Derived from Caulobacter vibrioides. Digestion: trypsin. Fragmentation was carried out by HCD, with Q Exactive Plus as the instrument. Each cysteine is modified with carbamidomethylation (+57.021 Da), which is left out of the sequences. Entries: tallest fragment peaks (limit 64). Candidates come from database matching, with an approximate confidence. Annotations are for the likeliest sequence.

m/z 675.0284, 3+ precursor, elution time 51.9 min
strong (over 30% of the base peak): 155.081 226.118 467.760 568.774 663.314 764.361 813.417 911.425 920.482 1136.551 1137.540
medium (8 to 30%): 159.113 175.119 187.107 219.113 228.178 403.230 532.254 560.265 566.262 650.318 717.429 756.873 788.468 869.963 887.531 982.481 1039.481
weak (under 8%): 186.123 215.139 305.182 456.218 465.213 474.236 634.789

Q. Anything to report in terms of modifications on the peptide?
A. No reportable modification.

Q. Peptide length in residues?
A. A total of 20 residues.

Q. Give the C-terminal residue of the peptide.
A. Lysine [K].

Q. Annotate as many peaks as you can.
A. 305.18 (y3 +SAK); 465.21 (y4 +C); 566.26 (y5 +T); 663.31 (y6 +P); 764.36 (y7 +T); 911.43 (y8 +F); 456.22 (y8++); 1039.48 (y10 +GA); 1136.55 (y11 +P); 568.77 (y11++); 186.12 (b2 +GK); 717.43 (b7); 788.47 (b8 +A); 887.53 (b9 +V); 560.27 (y11-NH3++); 155.08 (int(PG)); 219.11 (int(FA)); 226.12 (int(PGA)); 474.24 (int(PGAFT))

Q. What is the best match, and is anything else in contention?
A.
- GKTVALFAVPGAFTPTCSAK (very high)